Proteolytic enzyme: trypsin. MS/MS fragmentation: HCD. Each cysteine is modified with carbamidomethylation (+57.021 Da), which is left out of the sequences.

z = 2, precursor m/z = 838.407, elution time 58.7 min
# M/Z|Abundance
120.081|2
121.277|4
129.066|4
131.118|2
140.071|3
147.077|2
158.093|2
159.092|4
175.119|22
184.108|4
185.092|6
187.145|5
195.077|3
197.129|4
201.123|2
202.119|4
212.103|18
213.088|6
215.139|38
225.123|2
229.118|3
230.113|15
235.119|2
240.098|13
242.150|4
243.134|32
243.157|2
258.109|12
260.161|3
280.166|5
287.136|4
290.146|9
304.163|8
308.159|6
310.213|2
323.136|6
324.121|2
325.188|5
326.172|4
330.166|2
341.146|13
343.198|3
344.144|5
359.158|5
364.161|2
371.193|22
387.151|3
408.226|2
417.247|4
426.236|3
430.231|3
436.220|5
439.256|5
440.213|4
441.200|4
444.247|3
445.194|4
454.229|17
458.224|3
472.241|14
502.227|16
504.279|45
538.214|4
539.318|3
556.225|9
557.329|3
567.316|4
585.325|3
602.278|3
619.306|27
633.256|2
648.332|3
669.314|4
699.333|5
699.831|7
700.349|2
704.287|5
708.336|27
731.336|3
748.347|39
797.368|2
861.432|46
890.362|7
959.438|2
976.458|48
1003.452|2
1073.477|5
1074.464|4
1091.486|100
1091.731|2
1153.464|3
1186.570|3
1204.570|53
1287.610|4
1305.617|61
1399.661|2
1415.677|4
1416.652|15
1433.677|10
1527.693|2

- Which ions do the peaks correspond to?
  175.12 [y(1)] | 304.16 [y(2)] | 417.25 [y(3)] | 504.28 [y(4)] | 619.31 [y(5)] | 748.35 [y(6)] | 861.43 [y(7)] | 976.46 [y(8)] | 1091.49 [y(9)] | 1204.57 [y(10)] | 1305.62 [y(11)] | 1433.68 [y(12)] | 243.13 [b(2)] | 371.19 [b(3)] | 472.24 [b(4)] | 585.33 [b(5)] | 700.35 [b(6)] | 158.09 [y(1)-NH3] | 287.14 [y(2)-NH3] | 602.28 [y(5)-NH3] | 959.44 [y(8)-NH3] | 1073.48 [y(9)-H2O] | 1074.46 [y(9)-NH3] | 1186.57 [y(10)-H2O] | 1287.61 [y(11)-H2O] | 1415.68 [y(12)-H2O] | 1416.65 [y(12)-NH3] | 708.34 [y(12)-H2O²⁺] | 225.12 [b(2)-H2O] | 454.23 [b(4)-H2O] | 567.32 [b(5)-H2O] | 797.37 [b(7)-H2O] | 215.14 [a(2)] | 343.20 [a(3)] | 444.25 [a(4)] | 557.33 [a(5)] | 201.12 [internal SL] | 202.12 [internal QT-CO] | 212.10 [internal QT-H2O] | 229.12 [internal LD] | 230.11 [internal QT] | 240.10 [internal EQ-H2O] | 258.11 [internal EQ] | 330.17 [internal TLD] | 341.15 [internal EQT-H2O] | 344.14 [internal LDD] | 359.16 [internal EQT] | 445.19 [internal TLDD] | 458.22 [internal QTLD]

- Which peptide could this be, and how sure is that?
  LEQTLDDLEDSLER
ID confidence: 99%
Further peaks fit a co-eluting peptide: IQEVPHEGPMCDLLWSDPDDR, charge 3, m/z 837.04; its peaks: 242.15 [b(2)] | 290.15 [y(2)] | 502.23 [y(4)] | 704.29 [y(6)] | 890.36 [y(7)] | 1003.45 [y(8)]